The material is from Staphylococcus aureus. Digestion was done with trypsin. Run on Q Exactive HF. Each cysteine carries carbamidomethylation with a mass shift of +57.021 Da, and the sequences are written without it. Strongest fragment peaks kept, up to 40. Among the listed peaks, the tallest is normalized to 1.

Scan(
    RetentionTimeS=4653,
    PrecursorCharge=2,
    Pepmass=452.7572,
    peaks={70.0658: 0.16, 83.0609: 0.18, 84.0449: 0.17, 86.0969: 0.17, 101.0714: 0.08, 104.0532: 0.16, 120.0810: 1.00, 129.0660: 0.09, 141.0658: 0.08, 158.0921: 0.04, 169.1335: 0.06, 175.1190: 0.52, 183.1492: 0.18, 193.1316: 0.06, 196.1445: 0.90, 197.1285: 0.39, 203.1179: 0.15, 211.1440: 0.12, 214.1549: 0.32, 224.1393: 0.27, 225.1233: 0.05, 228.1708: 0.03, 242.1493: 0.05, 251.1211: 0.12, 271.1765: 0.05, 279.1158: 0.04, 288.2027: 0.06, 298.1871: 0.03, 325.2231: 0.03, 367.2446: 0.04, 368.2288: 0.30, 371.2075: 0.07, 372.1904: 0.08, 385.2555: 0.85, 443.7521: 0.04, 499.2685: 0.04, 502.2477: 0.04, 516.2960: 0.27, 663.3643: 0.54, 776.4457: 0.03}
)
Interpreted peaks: y1 = 175.1190 | y2 = 288.2027 | y3 = 385.2555 | y4 = 516.2960 | y5 = 663.3643 | y6 = 776.4457 | b2 = 242.1493 | y1-NH3 = 158.0921 | y2-NH3 = 271.1765 | y3-H2O = 367.2446 | y3-NH3 = 368.2288 | y4-NH3 = 499.2685 | b2-H2O = 224.1393 | b2-NH3 = 225.1233 | b3-H2O = 371.2075 | b3-NH3 = 372.1904 | b4-H2O = 502.2477 | a1 = 101.0714 | a2 = 214.1549 | p-H2O++ = 443.7521 | PI-CO internal = 183.1492 | PI internal = 211.1440 | FM-CO internal = 251.1211 | FM internal = 279.1158 | immonium P = 70.0658 | immonium Q-NH3 = 84.0449 | immonium L/I = 86.0969 | immonium M = 104.0532 | immonium F = 120.0810
ID: QLFMPIR 0.99
Explained intensity: 74%
Species: Staphylococcus aureus
Order taken from the database: none